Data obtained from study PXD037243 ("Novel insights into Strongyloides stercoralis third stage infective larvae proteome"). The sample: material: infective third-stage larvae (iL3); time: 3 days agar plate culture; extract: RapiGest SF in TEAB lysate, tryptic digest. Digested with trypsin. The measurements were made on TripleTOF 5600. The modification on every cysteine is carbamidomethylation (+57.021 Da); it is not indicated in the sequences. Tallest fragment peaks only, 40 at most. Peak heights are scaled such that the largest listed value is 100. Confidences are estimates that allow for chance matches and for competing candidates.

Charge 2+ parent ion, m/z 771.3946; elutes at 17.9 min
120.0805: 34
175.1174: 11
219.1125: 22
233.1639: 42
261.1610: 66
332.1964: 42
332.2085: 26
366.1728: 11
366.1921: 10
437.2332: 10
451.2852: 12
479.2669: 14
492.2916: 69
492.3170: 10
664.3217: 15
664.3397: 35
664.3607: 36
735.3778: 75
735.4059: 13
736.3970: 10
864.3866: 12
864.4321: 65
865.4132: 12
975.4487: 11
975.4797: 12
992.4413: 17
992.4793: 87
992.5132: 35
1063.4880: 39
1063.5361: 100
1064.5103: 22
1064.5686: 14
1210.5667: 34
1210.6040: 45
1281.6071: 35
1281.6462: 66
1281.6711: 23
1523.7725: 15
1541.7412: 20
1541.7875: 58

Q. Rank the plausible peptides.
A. {"LFAFAQEAGDGLFR": 0.99}

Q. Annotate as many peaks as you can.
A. y10 (1063.54); y9 (992.48); y7 (735.38); y4 (492.29); b2 (261.16); y8 (864.43); a2 (233.16); b3 (332.20); y12 (1281.61); y6 (664.34); F immonium (120.08); y11 (1210.57); int FA (219.11); b4 (479.27); y9-NH3 (975.45); y1 (175.12)

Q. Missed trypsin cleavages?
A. No.

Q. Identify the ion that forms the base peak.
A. m/z: 1063.5361 | Ion: y10 | Description: the last 10 residues (AQEAGDGLFR), charge 1+

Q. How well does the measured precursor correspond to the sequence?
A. Using the theoretical m/z of 771.3910, one obtains an error of +4.7 ppm.